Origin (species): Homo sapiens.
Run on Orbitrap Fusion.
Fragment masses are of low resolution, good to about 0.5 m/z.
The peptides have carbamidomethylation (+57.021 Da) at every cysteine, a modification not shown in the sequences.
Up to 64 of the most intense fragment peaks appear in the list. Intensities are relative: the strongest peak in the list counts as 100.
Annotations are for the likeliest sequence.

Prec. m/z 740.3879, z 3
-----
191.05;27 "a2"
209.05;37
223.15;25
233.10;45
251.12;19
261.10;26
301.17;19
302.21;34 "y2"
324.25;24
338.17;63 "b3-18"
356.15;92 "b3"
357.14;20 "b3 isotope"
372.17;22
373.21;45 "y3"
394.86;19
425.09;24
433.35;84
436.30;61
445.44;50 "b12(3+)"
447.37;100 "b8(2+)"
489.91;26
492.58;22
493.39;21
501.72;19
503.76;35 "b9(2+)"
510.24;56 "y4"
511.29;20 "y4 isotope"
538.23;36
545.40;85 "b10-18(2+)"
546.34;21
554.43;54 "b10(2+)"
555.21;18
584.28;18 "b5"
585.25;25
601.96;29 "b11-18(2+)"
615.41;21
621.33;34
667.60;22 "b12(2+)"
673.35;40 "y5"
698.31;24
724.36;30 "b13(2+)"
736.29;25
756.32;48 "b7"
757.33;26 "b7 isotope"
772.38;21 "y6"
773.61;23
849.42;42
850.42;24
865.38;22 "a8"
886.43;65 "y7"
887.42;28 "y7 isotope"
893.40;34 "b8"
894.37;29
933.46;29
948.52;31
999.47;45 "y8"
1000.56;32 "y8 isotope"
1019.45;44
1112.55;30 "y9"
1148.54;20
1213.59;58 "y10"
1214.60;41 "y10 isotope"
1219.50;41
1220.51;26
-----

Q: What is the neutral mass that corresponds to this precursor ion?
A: 2218.142 Da, from (m/z − 1.00728) × 3.

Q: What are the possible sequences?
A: {"FAHIDGDHLTLLNVYHAFK[Label:13C(6)15N(2)]": "99%"}

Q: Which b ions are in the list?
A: b3, b5, b7, b8, b9, b10, b12 and b13.

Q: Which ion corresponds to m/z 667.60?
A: The peak at m/z 667.60 belongs to b12(2+), i.e. the first 12 residues (FAHIDGDHLTLL), charge 2+.